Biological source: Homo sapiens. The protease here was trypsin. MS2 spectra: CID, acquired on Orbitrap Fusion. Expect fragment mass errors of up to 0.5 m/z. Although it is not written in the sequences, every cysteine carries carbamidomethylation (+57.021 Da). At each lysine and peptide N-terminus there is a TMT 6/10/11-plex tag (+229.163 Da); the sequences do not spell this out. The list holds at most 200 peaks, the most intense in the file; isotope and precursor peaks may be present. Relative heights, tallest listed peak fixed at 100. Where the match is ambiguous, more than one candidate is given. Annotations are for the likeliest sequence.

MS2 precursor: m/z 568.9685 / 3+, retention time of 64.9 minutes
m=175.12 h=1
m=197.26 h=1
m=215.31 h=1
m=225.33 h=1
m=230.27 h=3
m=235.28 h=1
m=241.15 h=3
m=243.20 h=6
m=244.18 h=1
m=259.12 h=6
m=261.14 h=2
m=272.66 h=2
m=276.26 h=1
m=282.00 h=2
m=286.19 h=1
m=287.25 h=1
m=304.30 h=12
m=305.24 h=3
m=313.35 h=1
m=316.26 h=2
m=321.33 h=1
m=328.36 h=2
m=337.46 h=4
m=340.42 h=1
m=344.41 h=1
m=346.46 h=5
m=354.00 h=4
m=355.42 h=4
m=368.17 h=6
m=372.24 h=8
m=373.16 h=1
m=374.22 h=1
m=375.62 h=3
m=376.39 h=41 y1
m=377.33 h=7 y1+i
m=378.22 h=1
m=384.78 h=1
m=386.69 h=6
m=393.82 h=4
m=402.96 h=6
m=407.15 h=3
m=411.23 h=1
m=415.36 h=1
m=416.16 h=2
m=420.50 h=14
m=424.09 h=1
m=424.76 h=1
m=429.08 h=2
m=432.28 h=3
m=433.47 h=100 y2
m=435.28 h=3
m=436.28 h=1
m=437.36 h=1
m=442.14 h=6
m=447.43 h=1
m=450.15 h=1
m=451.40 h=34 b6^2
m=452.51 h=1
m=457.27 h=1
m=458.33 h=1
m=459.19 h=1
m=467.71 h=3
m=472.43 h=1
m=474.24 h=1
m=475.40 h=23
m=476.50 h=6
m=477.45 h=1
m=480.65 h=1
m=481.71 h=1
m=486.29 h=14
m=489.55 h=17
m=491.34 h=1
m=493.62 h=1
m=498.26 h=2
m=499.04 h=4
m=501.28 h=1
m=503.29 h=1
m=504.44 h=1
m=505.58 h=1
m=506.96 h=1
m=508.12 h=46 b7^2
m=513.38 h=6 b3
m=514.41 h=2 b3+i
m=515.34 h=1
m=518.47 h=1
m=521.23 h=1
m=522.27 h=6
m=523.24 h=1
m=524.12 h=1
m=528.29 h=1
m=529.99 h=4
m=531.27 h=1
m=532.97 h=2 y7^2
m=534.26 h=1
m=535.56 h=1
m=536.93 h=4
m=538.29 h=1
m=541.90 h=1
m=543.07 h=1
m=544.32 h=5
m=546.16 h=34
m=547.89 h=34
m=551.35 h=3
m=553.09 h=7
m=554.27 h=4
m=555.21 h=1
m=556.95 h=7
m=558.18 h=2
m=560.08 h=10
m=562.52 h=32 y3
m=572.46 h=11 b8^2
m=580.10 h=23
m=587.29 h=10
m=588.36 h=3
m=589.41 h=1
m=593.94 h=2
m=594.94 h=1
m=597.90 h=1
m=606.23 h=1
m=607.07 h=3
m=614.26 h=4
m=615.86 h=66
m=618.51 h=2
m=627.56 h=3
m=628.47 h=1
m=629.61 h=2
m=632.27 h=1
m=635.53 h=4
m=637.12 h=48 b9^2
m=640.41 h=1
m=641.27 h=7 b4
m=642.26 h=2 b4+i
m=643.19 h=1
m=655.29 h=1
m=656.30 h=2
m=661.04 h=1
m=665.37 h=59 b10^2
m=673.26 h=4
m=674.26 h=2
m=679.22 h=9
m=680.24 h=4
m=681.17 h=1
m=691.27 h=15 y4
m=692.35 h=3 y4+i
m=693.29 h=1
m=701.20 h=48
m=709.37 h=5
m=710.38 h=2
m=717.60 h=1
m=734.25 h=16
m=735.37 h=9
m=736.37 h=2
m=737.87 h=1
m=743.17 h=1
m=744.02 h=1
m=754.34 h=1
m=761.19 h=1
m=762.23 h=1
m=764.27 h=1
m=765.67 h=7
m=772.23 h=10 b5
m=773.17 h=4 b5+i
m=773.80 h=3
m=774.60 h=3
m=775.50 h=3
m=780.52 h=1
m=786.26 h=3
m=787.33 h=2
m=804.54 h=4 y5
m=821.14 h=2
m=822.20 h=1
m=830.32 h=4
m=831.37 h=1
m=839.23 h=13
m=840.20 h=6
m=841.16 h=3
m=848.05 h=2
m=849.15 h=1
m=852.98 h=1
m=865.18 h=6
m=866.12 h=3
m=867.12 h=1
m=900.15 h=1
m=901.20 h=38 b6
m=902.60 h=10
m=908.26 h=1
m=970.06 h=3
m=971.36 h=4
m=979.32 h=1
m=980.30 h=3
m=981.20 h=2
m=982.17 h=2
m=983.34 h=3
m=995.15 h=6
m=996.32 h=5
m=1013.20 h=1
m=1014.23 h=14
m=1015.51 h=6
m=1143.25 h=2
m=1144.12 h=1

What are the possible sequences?
GPEQMELEEGK (99%)

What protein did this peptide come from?
26S proteasome regulatory subunit 8 (PSMC5, P62195), residues 5 to 15.

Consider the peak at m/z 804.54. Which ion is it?
m/z 804.54, ion y5, the last 5 residues (LEEGK), charge 1+.

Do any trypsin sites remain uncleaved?
It has none.